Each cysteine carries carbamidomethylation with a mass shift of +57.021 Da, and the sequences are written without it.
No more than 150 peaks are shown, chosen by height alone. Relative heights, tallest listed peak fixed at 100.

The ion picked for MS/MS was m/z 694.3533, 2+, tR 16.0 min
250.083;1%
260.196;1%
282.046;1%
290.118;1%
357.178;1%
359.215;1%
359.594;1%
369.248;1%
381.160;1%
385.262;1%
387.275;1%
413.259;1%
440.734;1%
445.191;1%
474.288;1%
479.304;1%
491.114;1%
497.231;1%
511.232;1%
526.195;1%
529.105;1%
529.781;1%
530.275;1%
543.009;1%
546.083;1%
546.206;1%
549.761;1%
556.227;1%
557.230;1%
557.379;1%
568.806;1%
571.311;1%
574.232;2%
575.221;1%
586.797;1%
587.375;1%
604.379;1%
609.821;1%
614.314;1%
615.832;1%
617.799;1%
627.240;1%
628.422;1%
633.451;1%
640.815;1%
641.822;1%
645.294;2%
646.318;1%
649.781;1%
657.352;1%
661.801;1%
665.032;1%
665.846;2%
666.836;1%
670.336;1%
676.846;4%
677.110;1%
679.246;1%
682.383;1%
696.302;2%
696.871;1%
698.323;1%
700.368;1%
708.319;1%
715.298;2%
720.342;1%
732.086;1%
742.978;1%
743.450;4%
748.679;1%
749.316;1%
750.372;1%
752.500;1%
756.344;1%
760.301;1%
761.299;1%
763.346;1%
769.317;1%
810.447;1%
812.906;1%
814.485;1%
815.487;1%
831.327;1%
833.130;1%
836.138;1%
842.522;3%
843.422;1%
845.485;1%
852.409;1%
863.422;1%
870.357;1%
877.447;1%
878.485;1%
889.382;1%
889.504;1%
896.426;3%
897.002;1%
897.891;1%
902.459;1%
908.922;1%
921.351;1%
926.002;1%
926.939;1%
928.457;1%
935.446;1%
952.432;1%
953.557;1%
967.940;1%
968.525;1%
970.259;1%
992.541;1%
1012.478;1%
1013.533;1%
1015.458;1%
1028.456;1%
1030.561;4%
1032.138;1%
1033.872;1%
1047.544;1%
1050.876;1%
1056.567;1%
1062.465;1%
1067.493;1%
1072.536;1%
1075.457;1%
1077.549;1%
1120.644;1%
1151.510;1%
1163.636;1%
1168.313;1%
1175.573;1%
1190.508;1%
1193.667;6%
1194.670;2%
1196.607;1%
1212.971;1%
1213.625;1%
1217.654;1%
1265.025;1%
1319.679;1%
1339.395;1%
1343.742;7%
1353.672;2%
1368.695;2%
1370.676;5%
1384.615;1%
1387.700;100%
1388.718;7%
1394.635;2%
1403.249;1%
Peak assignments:
  387.275 y(3) +LVR
  557.379 y(5) +AV
  628.422 y(6) +A
  743.450 y(7) +D
  814.485 y(8) +A
  1030.561 y(10) +SE
  665.846 y(12)++ +HY
  445.191 b(4)
  574.232 b(5) +E
  760.301 b(7) +AD
  831.327 b(8) +A
  1013.533 y(10)-NH3
  556.227 b(5)-H2O
  557.230 b(5)-H2O isotope
  761.299 b(7) isotope
  815.487 y(8) isotope
Leading candidate: GHYSEADAAVLVR
Certainty: good, 90%
Modifications: none
Chemical formula: C60H94N18O20
Theoretical neutral mass: 1386.6892 Da
Share of listed intensity explained: 8%
Backbone bonds with an ion: 8 of 12
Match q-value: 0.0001
Observed mass: 1386.692 Da
Stretches of unproven order: H2-Y3, A9-V10, L11-R13

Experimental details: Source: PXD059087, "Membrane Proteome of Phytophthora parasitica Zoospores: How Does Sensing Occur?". The sample analysed here came from Phytophthora nicotianae. Sample conditions: material: zoospore flagella membrane fraction; time: zoospore stage; medium: V8 liquid medium, then 2% water agar for 7 days, zoospores released in water; extract: membrane-enriched (Mem-PER), SDS-PAGE gel band in-gel tryptic digest. Digestion enzyme: trypsin. Which instrument? timsTOF Pro.